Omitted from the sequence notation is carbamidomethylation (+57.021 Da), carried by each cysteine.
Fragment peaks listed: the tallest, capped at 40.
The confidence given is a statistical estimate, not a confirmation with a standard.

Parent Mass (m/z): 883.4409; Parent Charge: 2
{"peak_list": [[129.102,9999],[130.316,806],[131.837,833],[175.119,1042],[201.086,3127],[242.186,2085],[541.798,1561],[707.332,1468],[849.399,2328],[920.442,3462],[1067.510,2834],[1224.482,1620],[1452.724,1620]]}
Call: EALKEQFAAATSQSER
Reliability: 0.90
Theoretical neutral mass: 1764.8642 Da
Precursor error: +1.7 ppm
Explained intensity: 55%
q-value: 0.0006
Protein: Small ribosomal subunit protein uS14 (rpsN, P52858)
Taxon: Synechococcus sp.
Residues the ladder does not order: E1-A2, K4-Q6, T11-E15
Matched peaks: y1 = 175.119 | b2 = 201.086 | LK internal = 242.186 | y6 = 707.332 | y8 = 849.399 | y9 = 920.442 | y10 = 1067.510 | y13 = 1452.724

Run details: The biological source of the sample is Synechococcus elongatus PCC 7942 = FACHB-805. For digestion, trypsin was used. The mass spectrometer was Q Exactive. Fragment m/z values are singly charged equivalents where a charge could be assigned, and as recorded otherwise.